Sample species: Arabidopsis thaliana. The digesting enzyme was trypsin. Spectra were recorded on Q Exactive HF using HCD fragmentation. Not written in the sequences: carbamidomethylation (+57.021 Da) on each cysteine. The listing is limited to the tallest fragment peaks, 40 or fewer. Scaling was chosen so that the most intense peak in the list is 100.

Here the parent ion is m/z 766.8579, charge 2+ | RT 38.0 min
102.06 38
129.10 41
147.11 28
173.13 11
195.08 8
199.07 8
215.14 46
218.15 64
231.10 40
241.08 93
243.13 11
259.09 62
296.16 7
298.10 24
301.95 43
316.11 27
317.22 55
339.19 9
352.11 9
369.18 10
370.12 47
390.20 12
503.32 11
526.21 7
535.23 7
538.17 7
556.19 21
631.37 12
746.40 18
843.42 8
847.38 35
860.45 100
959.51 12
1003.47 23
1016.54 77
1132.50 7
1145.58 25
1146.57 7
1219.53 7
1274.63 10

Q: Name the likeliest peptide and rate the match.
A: EEEEGVNDQSVVAK
P(correct): 99%

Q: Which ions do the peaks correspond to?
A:
m/z 102.06: a1
m/z 129.10: y1-H2O
m/z 147.11: y1
m/z 218.15: y2
m/z 231.10: a2
m/z 241.08: b2-H2O
m/z 259.09: b2
m/z 298.10: internal EEG-H2O
m/z 316.11: internal EEG
m/z 317.22: y3
m/z 370.12: b3-H2O
m/z 503.32: y5
m/z 556.19: b5-H2O
m/z 631.37: y6
m/z 746.40: y7
m/z 843.42: y8-NH3
m/z 860.45: y8
m/z 959.51: y9
m/z 1016.54: y10
m/z 1145.58: y11
m/z 1274.63: y12